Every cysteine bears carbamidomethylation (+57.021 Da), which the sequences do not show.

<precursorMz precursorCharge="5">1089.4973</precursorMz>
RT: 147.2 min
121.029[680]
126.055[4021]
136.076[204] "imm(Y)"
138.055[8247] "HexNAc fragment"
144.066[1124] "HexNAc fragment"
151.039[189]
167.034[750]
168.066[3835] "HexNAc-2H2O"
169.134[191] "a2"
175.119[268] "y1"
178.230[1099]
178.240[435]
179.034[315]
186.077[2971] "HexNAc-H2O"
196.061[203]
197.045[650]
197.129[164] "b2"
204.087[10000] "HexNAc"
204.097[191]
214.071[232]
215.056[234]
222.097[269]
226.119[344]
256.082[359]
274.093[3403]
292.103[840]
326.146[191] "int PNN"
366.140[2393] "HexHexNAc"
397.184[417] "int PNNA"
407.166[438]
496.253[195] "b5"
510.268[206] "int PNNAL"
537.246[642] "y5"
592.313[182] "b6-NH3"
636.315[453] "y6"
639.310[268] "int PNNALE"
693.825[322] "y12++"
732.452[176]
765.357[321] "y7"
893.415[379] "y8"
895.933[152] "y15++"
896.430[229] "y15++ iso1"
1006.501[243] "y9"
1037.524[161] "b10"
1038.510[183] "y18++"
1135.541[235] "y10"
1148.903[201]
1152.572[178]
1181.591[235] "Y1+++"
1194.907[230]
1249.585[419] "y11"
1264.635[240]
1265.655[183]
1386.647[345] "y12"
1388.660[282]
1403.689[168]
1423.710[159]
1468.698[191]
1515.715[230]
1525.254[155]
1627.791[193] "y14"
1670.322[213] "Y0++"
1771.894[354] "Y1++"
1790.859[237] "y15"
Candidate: VPNNALEGLENLTALYLQHNEIQEVGSSMR plus an N-glycan near 2102 Da; its composition is open, taking the precursor as the M+2 isotope peak
Assignment confidence: 0.90

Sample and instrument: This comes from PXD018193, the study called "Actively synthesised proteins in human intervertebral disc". Species sampled: Homo sapiens. The sample: material: annulus fibrosus; clinical group: adolescent idiopathic scoliosis (young, non-degenerated); treatment: ex vivo explant culture with heavy arginine and lysine in hypoxia (1% oxygen); time: 7 days; medium: arginine- and lysine-free alpha-MEM with 10% dialysed FBS, Arg6 and Lys4. Enzymatic digestion was performed using trypsin. Instrument used: Orbitrap Fusion Lumos. Fragmentation used: HCD.